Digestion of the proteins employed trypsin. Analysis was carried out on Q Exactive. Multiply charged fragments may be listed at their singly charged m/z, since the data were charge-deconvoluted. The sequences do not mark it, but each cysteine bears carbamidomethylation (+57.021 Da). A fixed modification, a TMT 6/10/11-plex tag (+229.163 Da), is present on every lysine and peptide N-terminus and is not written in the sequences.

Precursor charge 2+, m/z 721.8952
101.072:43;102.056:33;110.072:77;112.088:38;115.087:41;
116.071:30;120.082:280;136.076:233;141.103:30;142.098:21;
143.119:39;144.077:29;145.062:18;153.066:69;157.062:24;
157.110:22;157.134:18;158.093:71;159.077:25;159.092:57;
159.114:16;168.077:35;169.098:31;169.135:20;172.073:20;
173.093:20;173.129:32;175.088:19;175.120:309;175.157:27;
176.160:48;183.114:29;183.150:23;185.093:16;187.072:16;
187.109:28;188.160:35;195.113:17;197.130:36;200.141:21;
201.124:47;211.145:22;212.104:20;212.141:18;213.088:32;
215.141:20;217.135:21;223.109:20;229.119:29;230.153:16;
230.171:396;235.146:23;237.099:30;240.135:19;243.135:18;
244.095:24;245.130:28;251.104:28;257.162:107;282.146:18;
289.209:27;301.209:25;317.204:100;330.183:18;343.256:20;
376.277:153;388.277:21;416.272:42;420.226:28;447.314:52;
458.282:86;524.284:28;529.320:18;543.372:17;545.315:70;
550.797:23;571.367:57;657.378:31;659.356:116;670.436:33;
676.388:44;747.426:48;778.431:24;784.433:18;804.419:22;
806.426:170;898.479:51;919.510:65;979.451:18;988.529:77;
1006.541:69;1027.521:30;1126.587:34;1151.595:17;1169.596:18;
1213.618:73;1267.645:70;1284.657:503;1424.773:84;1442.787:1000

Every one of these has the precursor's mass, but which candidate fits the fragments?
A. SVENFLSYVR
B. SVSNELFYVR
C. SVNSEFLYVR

Selected: A, SVENFLSYVR.

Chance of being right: 99%
Matched peaks: 102.06 [imm(E)], 112.09 [imm(R-NH3)], 120.08 [imm(F)], 136.08 [imm(Y)], 157.11 [y1-H2O], 158.09 [y1-NH3], 175.12 [y1], 230.17 [tag ion], 257.16 [y2-NH3], 289.21 [a1], 317.20 [b1], 388.28 [a2], 416.27 [b2], 420.23 [y3-NH3], 524.28 [y4], 545.32 [b3], 659.36 [b4], 778.43 [a5], 784.43 [y6], 806.43 [b5], 898.48 [y7], 919.51 [b6], 988.53 [b7-H2O], 1006.54 [b7], 1027.52 [y8], 1126.59 [y9], 1151.60 [b8-H2O], 1169.60 [b8], 1442.79 [precursor]